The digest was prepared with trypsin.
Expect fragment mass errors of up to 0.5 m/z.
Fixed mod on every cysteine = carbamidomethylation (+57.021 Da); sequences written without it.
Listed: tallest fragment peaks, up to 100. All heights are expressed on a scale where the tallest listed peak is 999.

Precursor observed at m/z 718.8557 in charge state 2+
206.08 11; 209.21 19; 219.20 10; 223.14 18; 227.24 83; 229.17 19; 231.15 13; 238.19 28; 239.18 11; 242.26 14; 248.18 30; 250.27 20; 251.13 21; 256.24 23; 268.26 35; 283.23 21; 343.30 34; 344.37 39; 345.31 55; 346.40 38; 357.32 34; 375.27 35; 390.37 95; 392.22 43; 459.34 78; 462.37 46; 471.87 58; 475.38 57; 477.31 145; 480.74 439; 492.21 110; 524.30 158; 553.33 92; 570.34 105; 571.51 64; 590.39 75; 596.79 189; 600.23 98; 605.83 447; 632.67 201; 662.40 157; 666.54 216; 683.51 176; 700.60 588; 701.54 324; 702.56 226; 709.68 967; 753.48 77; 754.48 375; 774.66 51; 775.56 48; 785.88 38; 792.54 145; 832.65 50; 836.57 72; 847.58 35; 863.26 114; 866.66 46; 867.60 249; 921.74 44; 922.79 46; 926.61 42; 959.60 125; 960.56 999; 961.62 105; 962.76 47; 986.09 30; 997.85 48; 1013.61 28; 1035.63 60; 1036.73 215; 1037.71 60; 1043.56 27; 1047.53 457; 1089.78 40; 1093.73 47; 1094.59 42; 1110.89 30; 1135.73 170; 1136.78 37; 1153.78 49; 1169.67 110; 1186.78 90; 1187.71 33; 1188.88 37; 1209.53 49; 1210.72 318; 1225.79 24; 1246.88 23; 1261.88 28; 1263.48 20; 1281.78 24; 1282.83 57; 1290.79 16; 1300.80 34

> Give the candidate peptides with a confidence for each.
ILYSPASDQNYR(+10.01)
Assignment confidence: confident, 99%

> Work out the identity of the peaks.
y8 = 960.56; p-18(2+) = 709.68; y9 = 1047.53; y10(2+) = 605.83; y8(2+) = 480.74; y10 = 1210.72; y9(2+) = 524.30; y11(2+) = 662.40; b4 = 477.31; y6 = 792.54; y7 = 863.26; y8 isotope = 961.62; b3 = 390.37; b2 = 227.24; b4-18 = 459.34; y4 = 590.39; y3 = 462.37; b10 = 1089.78; b8 = 847.58; b2-18 = 209.21